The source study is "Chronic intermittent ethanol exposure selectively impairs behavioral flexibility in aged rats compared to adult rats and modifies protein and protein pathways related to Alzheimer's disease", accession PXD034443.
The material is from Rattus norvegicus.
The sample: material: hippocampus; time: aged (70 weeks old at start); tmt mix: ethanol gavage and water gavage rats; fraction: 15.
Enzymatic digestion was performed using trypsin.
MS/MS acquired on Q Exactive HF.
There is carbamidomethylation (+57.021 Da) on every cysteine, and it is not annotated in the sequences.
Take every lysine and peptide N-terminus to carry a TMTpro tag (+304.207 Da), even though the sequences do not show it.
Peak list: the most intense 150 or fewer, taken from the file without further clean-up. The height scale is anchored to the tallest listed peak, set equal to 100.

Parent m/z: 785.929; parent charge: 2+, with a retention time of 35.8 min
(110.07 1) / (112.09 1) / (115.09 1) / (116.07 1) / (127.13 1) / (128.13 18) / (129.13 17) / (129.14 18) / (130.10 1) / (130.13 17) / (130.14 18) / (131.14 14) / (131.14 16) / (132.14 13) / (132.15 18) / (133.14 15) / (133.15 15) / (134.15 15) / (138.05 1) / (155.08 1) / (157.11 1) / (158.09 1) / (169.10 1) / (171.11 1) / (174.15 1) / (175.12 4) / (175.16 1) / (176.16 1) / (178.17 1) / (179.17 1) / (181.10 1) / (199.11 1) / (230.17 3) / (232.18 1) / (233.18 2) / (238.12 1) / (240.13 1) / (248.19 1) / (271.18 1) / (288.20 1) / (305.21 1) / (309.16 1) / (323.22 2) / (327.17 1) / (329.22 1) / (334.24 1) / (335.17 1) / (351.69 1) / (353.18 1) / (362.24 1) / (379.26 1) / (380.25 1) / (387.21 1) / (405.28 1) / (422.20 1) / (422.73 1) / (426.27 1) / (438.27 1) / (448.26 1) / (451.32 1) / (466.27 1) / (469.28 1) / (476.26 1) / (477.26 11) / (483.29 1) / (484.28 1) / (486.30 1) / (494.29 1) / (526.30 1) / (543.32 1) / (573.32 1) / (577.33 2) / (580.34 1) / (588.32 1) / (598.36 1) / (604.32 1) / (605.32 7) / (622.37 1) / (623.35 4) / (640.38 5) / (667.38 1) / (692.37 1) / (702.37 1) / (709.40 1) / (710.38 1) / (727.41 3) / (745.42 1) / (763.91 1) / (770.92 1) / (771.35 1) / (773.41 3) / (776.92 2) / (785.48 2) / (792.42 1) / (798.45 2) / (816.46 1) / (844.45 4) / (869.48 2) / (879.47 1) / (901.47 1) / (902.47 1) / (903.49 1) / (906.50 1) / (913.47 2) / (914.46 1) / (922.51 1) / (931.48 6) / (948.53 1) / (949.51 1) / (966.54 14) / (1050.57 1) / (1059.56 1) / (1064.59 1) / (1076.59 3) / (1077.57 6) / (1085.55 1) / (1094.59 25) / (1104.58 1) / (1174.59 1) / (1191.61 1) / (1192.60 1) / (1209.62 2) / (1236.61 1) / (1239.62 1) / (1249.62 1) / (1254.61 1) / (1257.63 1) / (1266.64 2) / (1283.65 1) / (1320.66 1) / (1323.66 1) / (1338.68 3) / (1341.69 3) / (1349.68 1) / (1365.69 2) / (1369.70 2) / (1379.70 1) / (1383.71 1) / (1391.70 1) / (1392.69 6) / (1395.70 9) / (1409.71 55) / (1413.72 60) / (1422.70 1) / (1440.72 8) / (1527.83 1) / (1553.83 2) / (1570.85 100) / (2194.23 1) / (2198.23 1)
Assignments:
ion	m/z
imm(R-NH3)	112.09
tag reporter	127.13
tag reporter	128.13
tag reporter	129.13
tag reporter	129.14
tag reporter	130.13
tag reporter	130.14
tag reporter	131.14
tag reporter	131.14
tag reporter	132.14
tag reporter	132.15
tag reporter	133.14
tag reporter	133.15
tag reporter	134.15
y1-H2O+	157.11
y1-NH3+	158.09
y1+	175.12
int PAA	240.13
y2-NH3+	271.18
y2+	288.20
intact tag	305.21
int PAAS	327.17
a1+	334.24
int PGPT	353.18
b1+	362.24
int PGPTL	466.27
y4-NH3+	469.28
b2+	477.26
y4+	486.30
y5-NH3+	526.30
y5+	543.32
a3+	577.33
b3+	605.32
y6-H2O+	622.37
y6-NH3+	623.35
y6+	640.38
b4+	702.37
y7-H2O+	709.40
y7-NH3+	710.38
y7+	727.41
a5+	745.42
b5+	773.41
precursor-H2O++	776.92
y8+	798.45
a6+	816.46
b6+	844.45
y9+	869.48
a7+	903.49
b7-H2O+	913.47
b7-NH3+	914.46
b7+	931.48
y10-H2O+	948.53
y10-NH3+	949.51
y10+	966.54
y11-H2O+	1076.59
y11-NH3+	1077.57
b9+	1085.55
y11+	1094.59
y12-H2O+	1191.61
y12-NH3+	1192.60
y12+	1209.62
b11+	1283.65
precursor+	1570.85
Peptide matches:
1) GDQPAASPGPTLR, probability 99%
PTMs: only the fixed ones; Bond coverage: 11 of 12; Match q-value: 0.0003; Precursor neutral mass: 1569.843 Da; Order not fixed by the main ion series: P10-T11